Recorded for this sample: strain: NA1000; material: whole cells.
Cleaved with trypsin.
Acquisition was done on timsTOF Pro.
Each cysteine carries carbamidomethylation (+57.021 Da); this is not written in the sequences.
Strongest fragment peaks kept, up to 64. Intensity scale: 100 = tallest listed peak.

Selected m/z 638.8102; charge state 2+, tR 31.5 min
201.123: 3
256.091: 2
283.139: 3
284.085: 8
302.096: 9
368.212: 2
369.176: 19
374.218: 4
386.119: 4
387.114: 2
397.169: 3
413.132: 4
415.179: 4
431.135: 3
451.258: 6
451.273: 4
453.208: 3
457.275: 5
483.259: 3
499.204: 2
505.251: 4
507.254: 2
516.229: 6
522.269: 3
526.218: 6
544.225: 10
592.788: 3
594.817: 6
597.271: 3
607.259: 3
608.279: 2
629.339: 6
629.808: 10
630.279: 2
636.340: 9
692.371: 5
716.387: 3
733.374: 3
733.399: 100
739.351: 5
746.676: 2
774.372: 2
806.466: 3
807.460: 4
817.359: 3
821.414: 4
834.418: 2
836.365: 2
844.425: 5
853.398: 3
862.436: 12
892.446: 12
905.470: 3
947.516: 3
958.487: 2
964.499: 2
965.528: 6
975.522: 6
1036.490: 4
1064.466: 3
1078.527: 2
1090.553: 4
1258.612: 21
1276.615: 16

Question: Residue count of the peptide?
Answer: Its length is 11 residues.

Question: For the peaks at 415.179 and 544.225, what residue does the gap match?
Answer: The match is glutamate (E): gap 129.046, residue mass 129.043.

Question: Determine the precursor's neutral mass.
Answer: 1275.606 Da, calculated as (m/z − 1.00728) × 2.

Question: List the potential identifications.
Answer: EGDLEPGQYLR, probability 0.99

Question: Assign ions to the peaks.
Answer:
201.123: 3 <?>
256.091: 2 <?>
283.139: 3 <int PGQ>
284.085: 8 <b3-H2O>
302.096: 9 <b3>
368.212: 2 <?>
369.176: 19 <?>
374.218: 4 <?>
386.119: 4 <?>
387.114: 2 <?>
397.169: 3 <b4-H2O>
413.132: 4 <?>
415.179: 4 <b4>
431.135: 3 <?>
451.258: 6 <?>
451.273: 4 <y3>
453.208: 3 <?>
457.275: 5 <?>
483.259: 3 <?>
499.204: 2 <?>
505.251: 4 <?>
507.254: 2 <?>
516.229: 6 <a5>
522.269: 3 <?>
526.218: 6 <b5-H2O>
544.225: 10 <b5>
592.788: 3 <?>
594.817: 6 <?>
597.271: 3 <?>
607.259: 3 <?>
608.279: 2 <?>
629.339: 6 <?>
629.808: 10 <prec-H2O++>
630.279: 2 <?>
636.340: 9 <y5>
692.371: 5 <?>
716.387: 3 <y6-NH3>
733.374: 3 <?>
733.399: 100 <y6>
739.351: 5 <?>
746.676: 2 <?>
774.372: 2 <?>
806.466: 3 <?>
807.460: 4 <?>
817.359: 3 <?>
821.414: 4 <?>
834.418: 2 <?>
836.365: 2 <?>
844.425: 5 <y7-H2O>
853.398: 3 <?>
862.436: 12 <y7>
892.446: 12 <?>
905.470: 3 <?>
947.516: 3 <?>
958.487: 2 <y8-NH3>
964.499: 2 <?>
965.528: 6 <?>
975.522: 6 <y8>
1036.490: 4 <?>
1064.466: 3 <?>
1078.527: 2 <?>
1090.553: 4 <y9>
1258.612: 21 <?>
1276.615: 16 <prec>
Likely also present: AGADAAEAVFAER [z=2] - 522.269 y4, 692.371 y6, 821.414 y7, 892.446 y8